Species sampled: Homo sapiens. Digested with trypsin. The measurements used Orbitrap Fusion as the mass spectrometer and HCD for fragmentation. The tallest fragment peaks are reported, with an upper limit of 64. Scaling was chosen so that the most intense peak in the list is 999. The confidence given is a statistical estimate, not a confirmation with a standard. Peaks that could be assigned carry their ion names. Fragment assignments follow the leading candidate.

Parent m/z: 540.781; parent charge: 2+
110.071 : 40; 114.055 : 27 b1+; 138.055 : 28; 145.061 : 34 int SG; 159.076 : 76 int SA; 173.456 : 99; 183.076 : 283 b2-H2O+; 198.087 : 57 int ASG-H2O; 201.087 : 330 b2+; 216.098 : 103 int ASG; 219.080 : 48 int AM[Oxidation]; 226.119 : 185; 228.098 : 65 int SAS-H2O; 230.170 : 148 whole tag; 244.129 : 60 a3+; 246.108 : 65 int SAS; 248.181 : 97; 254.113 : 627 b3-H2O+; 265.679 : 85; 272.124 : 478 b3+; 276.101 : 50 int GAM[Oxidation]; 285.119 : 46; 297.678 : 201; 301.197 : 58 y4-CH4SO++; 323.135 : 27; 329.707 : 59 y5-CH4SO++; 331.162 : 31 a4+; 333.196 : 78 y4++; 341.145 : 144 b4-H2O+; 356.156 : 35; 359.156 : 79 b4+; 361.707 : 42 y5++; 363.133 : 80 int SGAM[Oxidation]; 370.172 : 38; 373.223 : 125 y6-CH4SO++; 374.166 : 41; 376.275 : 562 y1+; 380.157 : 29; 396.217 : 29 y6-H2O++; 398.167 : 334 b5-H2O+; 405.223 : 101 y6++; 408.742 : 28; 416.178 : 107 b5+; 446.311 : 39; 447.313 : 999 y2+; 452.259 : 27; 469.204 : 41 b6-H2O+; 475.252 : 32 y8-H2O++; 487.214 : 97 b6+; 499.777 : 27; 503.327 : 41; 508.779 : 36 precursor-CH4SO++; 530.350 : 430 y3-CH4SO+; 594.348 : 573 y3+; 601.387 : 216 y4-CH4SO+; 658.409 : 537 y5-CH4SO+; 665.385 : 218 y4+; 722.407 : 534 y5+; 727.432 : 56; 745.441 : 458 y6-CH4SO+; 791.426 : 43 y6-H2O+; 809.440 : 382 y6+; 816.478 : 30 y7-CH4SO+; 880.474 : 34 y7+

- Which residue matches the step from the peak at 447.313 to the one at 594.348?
  Gap 147.035: methionine (M) with oxidation, residue mass 147.035.

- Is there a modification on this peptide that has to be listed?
  Yes, as follows: acetylation on the N-terminus, oxidation on M7 and a TMT 6/10/11-plex tag on K9.

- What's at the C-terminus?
  K (lysine).

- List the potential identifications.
  [Acetyl]-ASASGAM[Oxidation]AK[TMT6plex]
P(correct): 0.99